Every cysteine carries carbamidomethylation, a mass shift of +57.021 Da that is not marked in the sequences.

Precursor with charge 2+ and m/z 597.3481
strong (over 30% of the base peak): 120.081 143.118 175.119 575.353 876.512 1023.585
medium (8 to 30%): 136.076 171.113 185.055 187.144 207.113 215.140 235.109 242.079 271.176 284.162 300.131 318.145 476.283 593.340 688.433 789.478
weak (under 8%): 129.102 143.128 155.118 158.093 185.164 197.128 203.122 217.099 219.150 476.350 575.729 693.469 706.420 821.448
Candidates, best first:
* AVFSTLVSTLR, almost certain
PTMs: none
Chemical formula: C54H92N14O16
Theoretical neutral mass: 1192.6816 Da
Precursor mass error: +0.1 ppm
Bond coverage: 7 of 10
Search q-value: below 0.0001
Observed mass: 1192.682 Da
Order taken from the database: A1-V2, S8-L10
Fragment annotation: 120.081 imm. F, 143.118 a2+, 158.093 y1-NH3+, 171.113 b2+, 175.119 y1+, 187.144 internal TL-CO, 197.128 internal TL-H2O, 207.113 internal FS-CO, 215.140 internal TL, 217.099 internal FS-H2O, 235.109 internal FS, 271.176 y2-NH3+, 476.283 y4+, 575.353 y5+, 688.433 y6+, 789.478 y7+, 876.512 y8+, 1023.585 y9+

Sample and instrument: Species in the dataset: Candida albicans and Proteus mirabilis HI4320. The sample: strain: HI4320; medium: KBM cell culture medium; treatment: none (unconditioned medium); time: 5 h. Digestion protease: trypsin. Recorded on Q Exactive HF.